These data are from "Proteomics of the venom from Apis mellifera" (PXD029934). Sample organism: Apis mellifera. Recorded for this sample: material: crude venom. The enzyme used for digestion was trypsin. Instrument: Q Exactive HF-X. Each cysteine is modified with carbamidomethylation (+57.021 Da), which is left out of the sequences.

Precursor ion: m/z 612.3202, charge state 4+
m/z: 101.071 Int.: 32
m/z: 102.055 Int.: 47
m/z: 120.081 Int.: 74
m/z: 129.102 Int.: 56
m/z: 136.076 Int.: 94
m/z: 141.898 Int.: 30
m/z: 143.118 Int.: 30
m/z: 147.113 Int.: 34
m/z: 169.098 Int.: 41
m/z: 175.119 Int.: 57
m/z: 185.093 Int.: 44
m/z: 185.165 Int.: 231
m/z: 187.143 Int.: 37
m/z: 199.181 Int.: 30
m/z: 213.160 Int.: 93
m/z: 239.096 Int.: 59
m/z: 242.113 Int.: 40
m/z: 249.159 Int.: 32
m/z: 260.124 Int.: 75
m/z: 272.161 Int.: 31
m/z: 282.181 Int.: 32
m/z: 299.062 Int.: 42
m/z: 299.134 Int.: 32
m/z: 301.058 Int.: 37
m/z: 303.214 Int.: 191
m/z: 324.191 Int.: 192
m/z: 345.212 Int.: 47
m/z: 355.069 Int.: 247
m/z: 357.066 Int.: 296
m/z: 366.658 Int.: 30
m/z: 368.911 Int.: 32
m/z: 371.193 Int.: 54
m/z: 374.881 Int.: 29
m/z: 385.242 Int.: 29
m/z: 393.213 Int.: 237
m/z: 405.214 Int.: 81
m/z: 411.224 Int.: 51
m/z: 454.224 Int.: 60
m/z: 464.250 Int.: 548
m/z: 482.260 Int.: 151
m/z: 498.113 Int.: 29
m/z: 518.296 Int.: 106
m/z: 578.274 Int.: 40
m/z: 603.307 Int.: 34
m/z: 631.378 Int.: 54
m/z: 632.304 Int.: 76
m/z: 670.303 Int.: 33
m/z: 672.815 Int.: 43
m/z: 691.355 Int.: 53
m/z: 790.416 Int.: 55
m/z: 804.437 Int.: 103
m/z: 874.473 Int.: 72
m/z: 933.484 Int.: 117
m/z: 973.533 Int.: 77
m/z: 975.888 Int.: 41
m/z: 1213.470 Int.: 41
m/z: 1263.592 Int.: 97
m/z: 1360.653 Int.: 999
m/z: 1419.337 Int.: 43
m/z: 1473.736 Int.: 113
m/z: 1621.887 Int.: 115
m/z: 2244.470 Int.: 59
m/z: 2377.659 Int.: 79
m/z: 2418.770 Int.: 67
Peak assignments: 175.12 -> y1, 303.21 -> y2, 578.27 -> y4, 691.36 -> y5, 804.44 -> y6, 933.48 -> y7, 1263.59 -> y10, 632.30 -> y10^2+, 1360.65 -> y11, 454.22 -> y11^3+, 1473.74 -> y12, 405.21 -> b3, 518.30 -> b4, 631.38 -> b5, 874.47 -> b7, 973.53 -> b8, 249.16 -> a2, 299.13 -> internal PSN, 670.30 -> internal PSNEEL, 101.07 -> immonium Q, 102.06 -> immonium E, 136.08 -> immonium Y
Leading candidate: YLQLIENVIPSNEELICDKR, 99%
Molecular formula: C107H176N28O35S
Precursor error: -2.3 ppm
Bond coverage: 13 of 19
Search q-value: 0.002
Residues the ladder does not order: Y1-Q3, E6-N7, S11-E13, C17-D18